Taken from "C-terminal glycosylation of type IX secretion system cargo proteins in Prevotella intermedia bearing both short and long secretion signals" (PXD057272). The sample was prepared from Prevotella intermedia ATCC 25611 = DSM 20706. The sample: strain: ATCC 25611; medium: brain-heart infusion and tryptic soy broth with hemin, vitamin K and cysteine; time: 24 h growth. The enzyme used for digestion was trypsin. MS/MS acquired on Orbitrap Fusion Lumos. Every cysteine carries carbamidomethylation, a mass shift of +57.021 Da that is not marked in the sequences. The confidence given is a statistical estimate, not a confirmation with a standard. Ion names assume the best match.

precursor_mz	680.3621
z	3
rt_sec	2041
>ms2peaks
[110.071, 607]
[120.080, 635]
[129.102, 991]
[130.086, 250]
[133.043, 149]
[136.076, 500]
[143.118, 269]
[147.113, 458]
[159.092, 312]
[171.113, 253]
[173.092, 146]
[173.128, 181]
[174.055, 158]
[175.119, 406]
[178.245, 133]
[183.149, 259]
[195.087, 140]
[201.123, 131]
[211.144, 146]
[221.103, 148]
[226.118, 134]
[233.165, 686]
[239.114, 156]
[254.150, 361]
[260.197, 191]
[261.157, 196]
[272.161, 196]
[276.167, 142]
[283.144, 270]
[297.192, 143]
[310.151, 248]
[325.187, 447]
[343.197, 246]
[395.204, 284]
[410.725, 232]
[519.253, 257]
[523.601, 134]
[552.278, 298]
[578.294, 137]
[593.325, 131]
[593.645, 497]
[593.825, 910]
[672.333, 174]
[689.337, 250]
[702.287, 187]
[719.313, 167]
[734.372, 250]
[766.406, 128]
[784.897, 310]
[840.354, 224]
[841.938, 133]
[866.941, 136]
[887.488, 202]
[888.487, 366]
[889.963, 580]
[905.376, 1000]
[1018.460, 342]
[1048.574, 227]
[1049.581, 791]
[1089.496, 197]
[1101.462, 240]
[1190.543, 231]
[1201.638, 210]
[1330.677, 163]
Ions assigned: 129.102 is y1-H2O; 233.165 is a2; 120.080 is imm F; 110.071 is imm H; 889.963 is b15++; 136.076 is imm Y; 593.645 is y16+++; 147.113 is y1; 325.187 is int LQT-H2O; 784.897 is y14++; 552.278 is y5; 130.086 is y1-NH3; 689.337 is y6; 734.372 is y13++; 343.197 is int LQT; 410.725 is b7-H2O++; 1201.638 is y11; 261.157 is b2; 1330.677 is y12; 578.294 is int PITHE
Best hit: FIPITHEGLQTLHYQGGK (confidence 99%)
Theoretical neutral mass: 2038.0636 Da | Precursor error: +0.4 ppm | Intensity explained: 42% | Bond coverage: 9 of 17 | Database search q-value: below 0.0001 | Measured neutral mass: 2038.064 Da | Order taken from the database: F1-I2, P3-I4, G8-L12, Y14-Q15